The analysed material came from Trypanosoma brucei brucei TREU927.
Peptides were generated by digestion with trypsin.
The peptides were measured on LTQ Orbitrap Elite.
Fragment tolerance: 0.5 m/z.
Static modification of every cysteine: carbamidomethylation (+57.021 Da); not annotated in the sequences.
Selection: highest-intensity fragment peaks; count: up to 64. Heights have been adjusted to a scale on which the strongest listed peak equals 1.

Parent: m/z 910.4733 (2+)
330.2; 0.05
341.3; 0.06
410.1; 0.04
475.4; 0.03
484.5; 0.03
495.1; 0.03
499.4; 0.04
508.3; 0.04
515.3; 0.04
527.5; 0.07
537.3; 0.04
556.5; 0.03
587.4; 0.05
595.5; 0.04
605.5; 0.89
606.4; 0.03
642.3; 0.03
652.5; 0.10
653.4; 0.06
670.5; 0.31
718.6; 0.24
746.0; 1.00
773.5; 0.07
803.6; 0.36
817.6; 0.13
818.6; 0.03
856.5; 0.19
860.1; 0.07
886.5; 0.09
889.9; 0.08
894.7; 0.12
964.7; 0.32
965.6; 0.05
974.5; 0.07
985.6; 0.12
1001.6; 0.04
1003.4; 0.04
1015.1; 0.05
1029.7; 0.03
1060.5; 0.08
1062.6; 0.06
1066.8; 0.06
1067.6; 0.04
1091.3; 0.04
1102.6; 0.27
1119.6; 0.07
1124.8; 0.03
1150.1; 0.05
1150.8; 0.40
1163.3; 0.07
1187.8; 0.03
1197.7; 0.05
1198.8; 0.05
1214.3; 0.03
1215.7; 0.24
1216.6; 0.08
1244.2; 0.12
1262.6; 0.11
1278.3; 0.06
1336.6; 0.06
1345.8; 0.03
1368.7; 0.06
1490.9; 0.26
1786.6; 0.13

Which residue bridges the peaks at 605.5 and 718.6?
The gap amounts to 113.1; the matching residue is leucine or isoleucine (L/I) at residue mass 113.1.

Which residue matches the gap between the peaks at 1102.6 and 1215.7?
The difference is 113.1, which corresponds to leucine or isoleucine (L/I), residue mass 113.1.

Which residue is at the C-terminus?
That is lysine (K).

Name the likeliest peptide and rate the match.
TLDPGWWFVIPFVDK, secure, 99%

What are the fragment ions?
* 330.2 = b3
* 484.5 = b5
* 508.3 = y4
* 587.4 = y5-18
* 605.5 = y5
* 606.4 = y5 M+1
* 652.5 = b6-18
* 670.5 = b6
* 718.6 = y6
* 746.0 = y12^2+
* 803.6 = y13^2+
* 817.6 = y7
* 818.6 = y7 M+1
* 856.5 = b7
* 860.1 = y14^2+
* 964.7 = y8
* 965.6 = y8 M+1
* 985.6 = b8-18
* 1102.6 = b9
* 1150.8 = y9
* 1187.8 = a10
* 1197.7 = b10-18
* 1215.7 = b10
* 1216.6 = b10 M+1
* 1490.9 = y12

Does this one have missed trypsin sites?
Zero.

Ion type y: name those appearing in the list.
y4, y5, y6, y7, y8, y9, y12, y13 and y14.

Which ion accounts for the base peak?
m/z 746.0 is assigned as y12^2+, that is, the last 12 residues (PGWWFVIPFVDK), charge 2+.